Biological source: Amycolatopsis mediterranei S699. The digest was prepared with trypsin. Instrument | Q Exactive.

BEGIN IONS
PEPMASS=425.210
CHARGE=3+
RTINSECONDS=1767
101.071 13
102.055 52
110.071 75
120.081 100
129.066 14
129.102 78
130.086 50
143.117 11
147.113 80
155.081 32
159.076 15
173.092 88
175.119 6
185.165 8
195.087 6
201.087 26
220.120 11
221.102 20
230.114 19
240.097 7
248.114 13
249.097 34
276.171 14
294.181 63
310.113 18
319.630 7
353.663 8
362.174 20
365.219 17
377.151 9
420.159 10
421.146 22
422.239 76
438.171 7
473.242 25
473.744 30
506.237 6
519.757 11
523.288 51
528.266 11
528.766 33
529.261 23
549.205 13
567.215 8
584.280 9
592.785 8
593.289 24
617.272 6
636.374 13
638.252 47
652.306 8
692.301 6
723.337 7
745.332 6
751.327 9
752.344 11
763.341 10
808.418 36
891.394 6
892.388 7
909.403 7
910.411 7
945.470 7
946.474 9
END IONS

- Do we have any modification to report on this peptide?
  None.

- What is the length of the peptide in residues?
  It contains 12 residues.

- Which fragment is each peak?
  101.071 Imm-Q, 102.055 Imm-E, 110.071 Imm-H, 120.081 Imm-F, 129.066 internal-GA, 129.102 y1-H2O, 130.086 y1-NH3, 147.113 y1, 159.076 internal-TG, 173.092 a2, 195.087 internal-HG, 201.087 b2, 230.114 internal-TGA, 276.171 y2-H2O, 294.181 y2, 310.113 internal-HGD, 319.630 b6²⁺, 365.219 y3, 422.239 y4, 438.171 internal-QHGD, 473.242 y9²⁺, 473.744 y9²⁺ isotope, 523.288 y5, 528.266 y10-H2O²⁺, 592.785 y11-H2O²⁺, 636.374 y6, 638.252 b6, 808.418 y8, 891.394 b9-H2O, 909.403 b9, 910.411 b9 isotope, 945.470 y9

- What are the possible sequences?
  1) AEQHGDLTGAFK [0.99]

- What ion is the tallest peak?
  Assignment for m/z 120.081: Imm-F, i.e. the immonium ion of phenylalanine.

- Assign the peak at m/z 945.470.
  m/z 945.470 is assigned as y9, that is, the last 9 residues (HGDLTGAFK), charge 1+.

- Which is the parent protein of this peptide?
  Protein GrpE (grpE, A0A9R0P7P7), residues 127 to 138.

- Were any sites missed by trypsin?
  None present.